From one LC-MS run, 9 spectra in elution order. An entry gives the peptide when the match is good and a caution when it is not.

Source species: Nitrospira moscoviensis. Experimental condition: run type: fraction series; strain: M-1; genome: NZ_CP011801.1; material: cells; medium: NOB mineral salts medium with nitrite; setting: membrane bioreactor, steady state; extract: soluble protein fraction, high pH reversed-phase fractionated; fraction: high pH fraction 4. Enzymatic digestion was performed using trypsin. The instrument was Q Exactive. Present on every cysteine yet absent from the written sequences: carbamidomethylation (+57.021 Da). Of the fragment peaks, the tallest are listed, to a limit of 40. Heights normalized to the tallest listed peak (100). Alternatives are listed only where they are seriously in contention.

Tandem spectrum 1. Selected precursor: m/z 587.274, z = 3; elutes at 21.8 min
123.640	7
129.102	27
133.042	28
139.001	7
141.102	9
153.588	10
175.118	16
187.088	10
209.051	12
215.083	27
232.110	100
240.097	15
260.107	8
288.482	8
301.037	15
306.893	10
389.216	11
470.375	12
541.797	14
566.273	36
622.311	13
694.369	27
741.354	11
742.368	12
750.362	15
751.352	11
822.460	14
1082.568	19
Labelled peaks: 175.12: y1 +R, 566.27: y4 +PMY, 694.37: y5 +K, 822.46: y6 +K, 1082.57: y8 +PY, 541.80: y8++, 750.36: y11++ +EQC, 260.11: b2 +CV, 741.35: y11-H2O++, 133.04: a1, 232.11: a2, 389.22: int. PYK
Putative peptide: CVEQCPYKKPMYR via the M+1 peak (99%)
Mods: only the fixed ones
Elemental formula: C76H119N21O21S3
Share of listed intensity explained: 59%
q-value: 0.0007
Residues the ladder does not order: C1-V2, E3-C5, P6-Y7, P10-Y12

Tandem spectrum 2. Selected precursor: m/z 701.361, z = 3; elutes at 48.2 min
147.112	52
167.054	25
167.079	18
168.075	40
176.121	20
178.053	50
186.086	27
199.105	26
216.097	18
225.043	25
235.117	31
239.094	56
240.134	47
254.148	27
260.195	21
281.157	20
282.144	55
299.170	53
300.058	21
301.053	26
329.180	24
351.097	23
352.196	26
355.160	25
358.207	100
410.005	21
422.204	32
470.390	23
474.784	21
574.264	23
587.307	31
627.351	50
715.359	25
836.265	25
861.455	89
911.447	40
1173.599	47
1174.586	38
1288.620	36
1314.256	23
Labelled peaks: 147.11: y1 +K, 260.20: y2 +I, 627.35: y5 +FGY, 861.46: y7 +PH, 1173.60: y10 +PSQ, 587.31: y10++, 1288.62: y11 +D, 186.09: b2 +QG, 299.17: b3 +L, 168.08: b2-H2O, 281.16: b3-H2O, 282.14: b3-NH3, 352.20: b4-H2O, 911.45: b9-NH3, 216.10: int. SQ, 235.12: int. PH, 329.18: int. GLAS
Putative peptide: QGLASVEKDPSQPHFGYIK via the M+1 peak (90%)
Mods: none
Elemental formula: C95H145N25O29
Share of listed intensity explained: 48%
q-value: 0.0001
Residues the ladder does not order: Q1-G2, A4-K8, P10-Q12, P13-H14, F15-Y17

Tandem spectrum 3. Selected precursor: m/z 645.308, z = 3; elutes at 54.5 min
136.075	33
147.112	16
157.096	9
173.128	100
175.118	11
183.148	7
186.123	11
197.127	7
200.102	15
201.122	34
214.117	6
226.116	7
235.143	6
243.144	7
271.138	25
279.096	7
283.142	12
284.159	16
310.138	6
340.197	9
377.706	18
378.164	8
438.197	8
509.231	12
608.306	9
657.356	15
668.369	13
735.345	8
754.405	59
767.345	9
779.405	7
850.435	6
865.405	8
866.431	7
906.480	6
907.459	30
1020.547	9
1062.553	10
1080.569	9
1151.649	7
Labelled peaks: 147.11: y1 +K, 865.41: y7, 767.35: y12++, 201.12: b2 +SL, 243.14: y4-H2O++, 735.35: y12-CH4SO++, 284.16: b3-H2O, 173.13: a2, 136.08: imm. Y
Putative peptide: SLTVYFDDKTNM(+15.99)DQLK (70%)

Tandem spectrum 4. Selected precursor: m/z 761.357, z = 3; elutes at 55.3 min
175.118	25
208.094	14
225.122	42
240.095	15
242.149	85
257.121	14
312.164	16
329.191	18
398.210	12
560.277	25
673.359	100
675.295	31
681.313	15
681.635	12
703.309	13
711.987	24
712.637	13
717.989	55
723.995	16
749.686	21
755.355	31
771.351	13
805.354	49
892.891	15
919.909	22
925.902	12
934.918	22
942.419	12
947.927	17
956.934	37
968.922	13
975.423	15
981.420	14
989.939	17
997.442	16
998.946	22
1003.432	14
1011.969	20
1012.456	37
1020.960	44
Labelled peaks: 175.12: y1 +R, 329.19: y3 +PG, 560.28: y6 +SGS, 673.36: y7 +I, 956.93: y22++, 1020.96: y23++ +Q, 242.15: b2 +LQ, 312.16: y3-NH3, 398.21: y4-H2O, 919.91: y21-NH3++, 947.93: y22-H2O++, 1012.46: y23-NH3++, 225.12: b2-NH3, 755.36: precursor-H2O+++, 257.12: int. QQ
Putative peptide: LQQGASGSSLGVGTGVGDISGSPGR with a calcium ion in place of two protons (+37.947 Da); the site is not settled (40%)

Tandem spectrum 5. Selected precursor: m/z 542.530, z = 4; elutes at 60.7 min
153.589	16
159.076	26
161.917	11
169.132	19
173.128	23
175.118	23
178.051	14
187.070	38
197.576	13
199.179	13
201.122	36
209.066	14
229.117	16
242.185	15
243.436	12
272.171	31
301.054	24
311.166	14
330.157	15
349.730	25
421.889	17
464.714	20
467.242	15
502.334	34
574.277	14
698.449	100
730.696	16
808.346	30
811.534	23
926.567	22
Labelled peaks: 502.33: y5, 698.45: y7 +PV, 349.73: y7++, 811.53: y8 +L, 926.57: y9 +D, 808.35: b8
Putative peptide: GSFKGESDFGEVDLPVGGLKK via the M+1 peak (90%)
Mods: none
Elemental formula: C97H152N24O32
Share of listed intensity explained: 34%
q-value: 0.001
Residues the ladder does not order: G1-D8, F9-V12, P15-V16, G17-K21

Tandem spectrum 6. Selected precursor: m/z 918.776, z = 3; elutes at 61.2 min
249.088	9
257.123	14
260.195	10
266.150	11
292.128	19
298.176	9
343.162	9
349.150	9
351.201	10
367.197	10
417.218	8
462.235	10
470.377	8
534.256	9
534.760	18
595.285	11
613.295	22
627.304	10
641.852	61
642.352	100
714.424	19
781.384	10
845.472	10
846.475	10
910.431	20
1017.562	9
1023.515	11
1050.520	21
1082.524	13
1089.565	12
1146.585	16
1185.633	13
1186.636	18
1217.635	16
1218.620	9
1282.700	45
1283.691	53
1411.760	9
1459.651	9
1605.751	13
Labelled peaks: 714.42: y6, 1089.57: y9 +PYD, 1146.59: y10 +G, 1217.64: y11 +A, 1605.75: y15, 462.24: b4
Putative peptide: LGYQQPVTM(+15.99)ISADDAGPYDRPNISK via the M+2 peak (85%)
Mods: oxidation on M9
Elemental formula: C119H186N32O41S
Share of listed intensity explained: 12%
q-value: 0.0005
Residues the ladder does not order: L1-Q4, Q5-I10, S11-D14, P17-D19, R20-K25

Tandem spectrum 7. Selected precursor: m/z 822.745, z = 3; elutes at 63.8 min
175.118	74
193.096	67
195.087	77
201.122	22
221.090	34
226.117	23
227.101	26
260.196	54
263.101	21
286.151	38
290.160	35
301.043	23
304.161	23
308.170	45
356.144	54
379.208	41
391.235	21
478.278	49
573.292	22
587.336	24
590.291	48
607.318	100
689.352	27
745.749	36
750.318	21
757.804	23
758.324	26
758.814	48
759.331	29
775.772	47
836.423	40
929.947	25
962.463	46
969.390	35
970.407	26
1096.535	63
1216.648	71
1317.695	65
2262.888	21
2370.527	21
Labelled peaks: 587.34: y5, 1216.65: y11, 1317.70: y12 +T, 929.95: y16++, 195.09: b2 +HG, 308.17: b3 +I, 379.21: b4 +A, 478.28: b5 +V, 607.32: b6 +E, 304.16: b6++, 962.46: b9 +PEE, 290.16: b3-H2O, 356.14: int. EPE
Putative peptide: HGIAVEPEEWTGSESLRPLTEK via the M+1 peak (90%)
Mods: none
Elemental formula: C108H169N29O37
Share of listed intensity explained: 41%
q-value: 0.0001
Residues the ladder does not order: H1-G2, P7-E9, G12-R17, P18-K22

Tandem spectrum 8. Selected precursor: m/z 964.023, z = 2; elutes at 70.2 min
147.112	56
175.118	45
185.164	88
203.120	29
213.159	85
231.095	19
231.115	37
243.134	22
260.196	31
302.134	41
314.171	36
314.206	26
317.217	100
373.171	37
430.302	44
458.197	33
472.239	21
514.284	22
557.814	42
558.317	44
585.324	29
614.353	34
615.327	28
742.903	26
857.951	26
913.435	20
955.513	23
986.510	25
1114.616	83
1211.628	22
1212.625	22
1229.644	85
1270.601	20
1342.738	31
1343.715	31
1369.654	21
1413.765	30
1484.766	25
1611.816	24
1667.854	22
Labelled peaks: 147.11: y1 +K, 260.20: y2 +L, 317.22: y3 +G, 430.30: y4 +L, 1114.62: y10, 557.81: y10++, 1229.64: y11 +N(+0.98), 615.33: y11++, 1342.74: y12 +I, 1413.77: y13 +A, 742.90: y14++ +A, 857.95: y16++ +TE, 213.16: b2 +VL, 314.21: b3 +T, 514.28: b5 +EA, 585.32: b6 +A, 1667.85: b16, 1211.63: y11-H2O, 1212.63: y11-NH3, 185.16: a2, 955.51: precursor-NH3++, 231.10: int. TE, 302.13: int. TEA, 373.17: int. TEAA, 458.20: int. N(+0.98)GRE, 558.32: y10++ 13C
Putative peptide: VLTEAAIN(+0.98)GREDNLLGLK (99%)
Mods: deamidation on N8
Elemental formula: C83H143N23O29
Share of listed intensity explained: 74%
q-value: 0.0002
Residues the ladder does not order: V1-L2, G9-L14

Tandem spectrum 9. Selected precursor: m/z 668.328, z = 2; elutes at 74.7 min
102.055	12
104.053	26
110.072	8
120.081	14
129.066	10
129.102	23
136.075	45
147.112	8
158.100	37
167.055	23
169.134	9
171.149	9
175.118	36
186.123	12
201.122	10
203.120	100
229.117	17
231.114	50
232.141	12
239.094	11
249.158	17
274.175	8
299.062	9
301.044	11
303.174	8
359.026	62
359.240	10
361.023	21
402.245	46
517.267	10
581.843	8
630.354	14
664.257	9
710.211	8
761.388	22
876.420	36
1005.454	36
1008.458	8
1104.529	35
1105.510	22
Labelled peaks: 175.12: y1 +R, 232.14: y2 +G, 303.17: y3 +A, 402.25: y4 +V, 517.27: y5 +D, 630.35: y6 +L, 761.39: y7 +M, 876.42: y8 +D, 1005.45: y9 +E, 1104.53: y10 +V, 231.11: b2 +MV, 203.12: a2, 129.07: int. AG, 201.12: int. VE-CO, 229.12: int. VE, 102.06: imm. E, 104.05: imm. M
Putative peptide: MVVEDMLDVAGR via the M+1 peak (99%)
Mods: none
Elemental formula: C55H95N15O19S2
Share of listed intensity explained: 55%
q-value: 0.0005
Residues the ladder does not order: M1-V2